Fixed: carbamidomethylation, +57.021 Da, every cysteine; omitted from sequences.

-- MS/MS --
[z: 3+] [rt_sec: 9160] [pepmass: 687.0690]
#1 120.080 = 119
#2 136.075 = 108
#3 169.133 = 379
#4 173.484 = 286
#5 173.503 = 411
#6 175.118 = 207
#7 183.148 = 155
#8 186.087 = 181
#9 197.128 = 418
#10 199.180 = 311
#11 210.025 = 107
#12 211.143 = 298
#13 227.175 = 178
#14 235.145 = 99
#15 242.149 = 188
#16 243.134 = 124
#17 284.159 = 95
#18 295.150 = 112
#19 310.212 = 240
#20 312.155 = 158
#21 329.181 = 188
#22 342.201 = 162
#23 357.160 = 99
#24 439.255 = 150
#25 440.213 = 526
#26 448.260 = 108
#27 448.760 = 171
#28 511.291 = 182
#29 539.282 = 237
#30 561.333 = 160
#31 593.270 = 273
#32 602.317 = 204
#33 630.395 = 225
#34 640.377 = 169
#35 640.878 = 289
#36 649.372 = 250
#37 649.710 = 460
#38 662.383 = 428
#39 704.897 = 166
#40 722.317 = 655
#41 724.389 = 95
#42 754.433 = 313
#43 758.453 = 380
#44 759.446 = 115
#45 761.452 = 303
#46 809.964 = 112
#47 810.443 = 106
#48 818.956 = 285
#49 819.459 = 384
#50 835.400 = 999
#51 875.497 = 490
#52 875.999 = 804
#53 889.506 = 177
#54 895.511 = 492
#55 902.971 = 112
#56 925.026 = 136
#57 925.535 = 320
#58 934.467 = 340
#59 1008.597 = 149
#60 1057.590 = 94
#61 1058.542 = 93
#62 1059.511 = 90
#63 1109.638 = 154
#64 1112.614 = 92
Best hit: IPVLEVEGLTIHQSLAIAR
Chance of being right: 0.99
Alternative assignments: none close
Modifications: none
Formula: C93H159N25O27
Share of listed intensity explained: 41%
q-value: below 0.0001
Source protein: Hematopoietic prostaglandin D synthase (Hpgds, Q9JHF7)
Residues: 51-69
Taxon: Mus musculus
Order taken from the database: G8-L9, S14-A18
Fragment ions: 875.999 y(16)^2 13C | 895.511 y(8) | 875.497 y(16)^2 | 649.710 y(18)^3 13C | 819.459 b(8)-H2O | 758.453 y(7) | 754.433 y(14)^2 | 211.143 b(2) | 818.956 y(15)^2 | 649.372 y(18)^3 | 310.212 b(3) | 630.395 y(6) | 175.118 y(1) | 329.181 int(QSL) | 640.377 y(12)^2 | 704.897 y(13)^2 | 342.201 int(VLE) | 183.148 a(2) | 1109.638 y(10) | 439.255 y(8)-H2O^2 | 1008.597 y(9) | 925.026 y(17)^2 | 448.260 y(8)^2 | 810.443 y(15)-NH3^2

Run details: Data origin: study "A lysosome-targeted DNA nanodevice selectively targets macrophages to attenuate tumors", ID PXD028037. In terms of species, the sample is from Mus musculus. The protein sample was treated with trypsin for digestion. For these measurements the instrument was Orbitrap Fusion Lumos and fragmentation was done by HCD.